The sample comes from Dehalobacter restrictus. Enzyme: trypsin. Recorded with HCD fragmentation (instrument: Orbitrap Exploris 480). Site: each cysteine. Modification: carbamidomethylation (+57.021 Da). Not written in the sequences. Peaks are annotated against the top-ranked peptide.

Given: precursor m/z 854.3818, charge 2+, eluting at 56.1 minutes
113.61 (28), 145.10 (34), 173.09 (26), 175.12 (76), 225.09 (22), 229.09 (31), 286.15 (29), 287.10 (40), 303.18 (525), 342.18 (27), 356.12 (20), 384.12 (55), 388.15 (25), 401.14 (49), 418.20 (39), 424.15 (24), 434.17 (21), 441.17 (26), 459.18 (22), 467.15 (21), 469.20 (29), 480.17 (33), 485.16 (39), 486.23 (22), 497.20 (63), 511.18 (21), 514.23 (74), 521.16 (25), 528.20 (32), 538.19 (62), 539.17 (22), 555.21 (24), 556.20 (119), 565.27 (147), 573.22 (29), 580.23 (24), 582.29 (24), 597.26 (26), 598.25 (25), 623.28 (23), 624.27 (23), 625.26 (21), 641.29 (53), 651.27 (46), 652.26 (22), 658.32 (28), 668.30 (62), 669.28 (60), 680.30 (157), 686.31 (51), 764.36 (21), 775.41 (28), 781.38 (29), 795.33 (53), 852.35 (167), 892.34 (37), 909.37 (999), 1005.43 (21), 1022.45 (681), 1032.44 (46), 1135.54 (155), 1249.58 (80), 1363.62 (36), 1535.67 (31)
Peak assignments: 175.12 y1 +R, 303.18 y2 +Q, 418.20 y3 +D, 565.27 y4 +F, 680.30 y5 +D, 795.33 y6 +D, 852.35 y7 +G, 909.37 y8 +G, 1022.45 y9 +L, 1135.54 y10 +L, 1249.58 y11 +N, 1363.62 y12 +N, 1535.67 y14 +N[Deamidated]G, 173.09 b2 +AT, 459.18 b5 +N[Deamidated]GN, 573.22 b6 +N, 686.31 b7 +L, 286.15 y2-NH3, 892.34 y8-NH3, 1005.43 y9-NH3, 441.17 b5-H2O, 555.21 b6-H2O, 556.20 b6-NH3, 668.30 b7-H2O, 669.28 b7-NH3, 781.38 b8-H2O, 145.10 a2, 658.32 a7, 229.09 int(NN), 287.10 int(N[Deamidated]GN), 342.18 int(NNL), 388.15 int(TN[Deamidated]GN), 401.14 int(N[Deamidated]GNN)
Candidates, best first:
#1 ATN[Deamidated]GNNLLGGDDFDQR (confidence 98%)
PTMs: deamidation on N3; Formula: C69H106N22O29; Explained intensity: 80%; Cleavages seen: 13 of 15; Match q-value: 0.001; Protein: Chaperone protein DnaK (dnaK, A0A857DFR9); Protein positions: 191-206; Species: Dehalobacter restrictus